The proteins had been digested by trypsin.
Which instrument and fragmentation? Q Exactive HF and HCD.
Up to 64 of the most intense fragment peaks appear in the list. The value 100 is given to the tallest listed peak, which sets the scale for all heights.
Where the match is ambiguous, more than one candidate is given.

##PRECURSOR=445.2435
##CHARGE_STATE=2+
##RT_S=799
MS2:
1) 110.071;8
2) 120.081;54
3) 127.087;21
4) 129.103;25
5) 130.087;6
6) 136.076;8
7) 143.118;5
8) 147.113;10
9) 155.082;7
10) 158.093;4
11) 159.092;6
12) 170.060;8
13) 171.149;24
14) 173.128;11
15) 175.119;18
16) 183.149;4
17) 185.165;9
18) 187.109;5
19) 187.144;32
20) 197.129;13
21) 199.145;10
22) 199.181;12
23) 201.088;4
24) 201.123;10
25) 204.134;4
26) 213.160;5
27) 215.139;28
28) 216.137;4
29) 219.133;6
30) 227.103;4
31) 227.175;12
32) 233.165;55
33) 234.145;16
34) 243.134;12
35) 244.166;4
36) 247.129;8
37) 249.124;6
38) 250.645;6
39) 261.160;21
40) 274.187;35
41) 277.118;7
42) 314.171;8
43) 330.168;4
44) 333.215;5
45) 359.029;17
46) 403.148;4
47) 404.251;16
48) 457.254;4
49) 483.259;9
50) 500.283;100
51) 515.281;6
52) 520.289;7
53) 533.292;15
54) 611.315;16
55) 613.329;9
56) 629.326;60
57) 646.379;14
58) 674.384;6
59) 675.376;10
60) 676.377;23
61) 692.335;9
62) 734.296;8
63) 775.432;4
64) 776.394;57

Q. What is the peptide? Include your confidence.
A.
1. IFEPEVR (confidence 0.99)

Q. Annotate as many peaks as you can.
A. y(1) 175.119, y(2) 274.187, y(4) 500.283, y(4)(2+) 250.645, y(5) 629.326, y(6) 776.394, b(2) 261.160, y(1)-NH3 158.093, y(4)-NH3 483.259, y(5)-H2O 611.315, a(2) 233.165, int. EP 227.103, int. FE-CO 249.124, int. FE 277.118, imm F 120.081